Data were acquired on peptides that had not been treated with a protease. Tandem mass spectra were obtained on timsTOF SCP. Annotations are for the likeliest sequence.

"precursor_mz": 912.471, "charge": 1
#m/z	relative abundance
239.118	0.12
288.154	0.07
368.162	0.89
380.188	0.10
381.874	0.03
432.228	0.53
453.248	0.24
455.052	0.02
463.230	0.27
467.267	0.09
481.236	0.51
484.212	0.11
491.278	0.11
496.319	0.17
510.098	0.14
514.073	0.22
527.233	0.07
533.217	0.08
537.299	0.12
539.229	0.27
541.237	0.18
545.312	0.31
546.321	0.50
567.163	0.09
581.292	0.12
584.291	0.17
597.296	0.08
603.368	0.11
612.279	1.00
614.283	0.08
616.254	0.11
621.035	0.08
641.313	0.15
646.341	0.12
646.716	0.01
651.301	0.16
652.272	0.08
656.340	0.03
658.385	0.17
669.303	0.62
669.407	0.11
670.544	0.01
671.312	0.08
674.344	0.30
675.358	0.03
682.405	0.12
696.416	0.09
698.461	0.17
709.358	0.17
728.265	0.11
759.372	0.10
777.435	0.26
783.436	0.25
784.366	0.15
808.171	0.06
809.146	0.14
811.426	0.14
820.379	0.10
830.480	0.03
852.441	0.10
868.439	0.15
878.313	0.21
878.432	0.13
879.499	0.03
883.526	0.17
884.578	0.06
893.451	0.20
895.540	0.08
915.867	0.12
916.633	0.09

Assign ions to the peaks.
239.118 is b2 | 368.162 is b3 | 380.188 is int HEI | 432.228 is y4 | 453.248 is a4 | 463.230 is b4-H2O | 481.236 is b4 | 545.312 is y5 | 584.291 is a5 | 612.279 is b5 | 641.313 is a6 | 651.301 is b6-H2O | 656.340 is y6-H2O | 669.303 is b6 | 674.344 is y6 | 675.358 is y6+i | 811.426 is y7

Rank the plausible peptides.
#1 THEIMGPK - 0.99

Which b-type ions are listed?
b2, b3, b4, b5 and b6.

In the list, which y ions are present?
y4, y5, y6 and y7.

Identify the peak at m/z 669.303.
The annotation at m/z 669.303 is b6, which stands for the first 6 residues (THEIMG), charge 1+.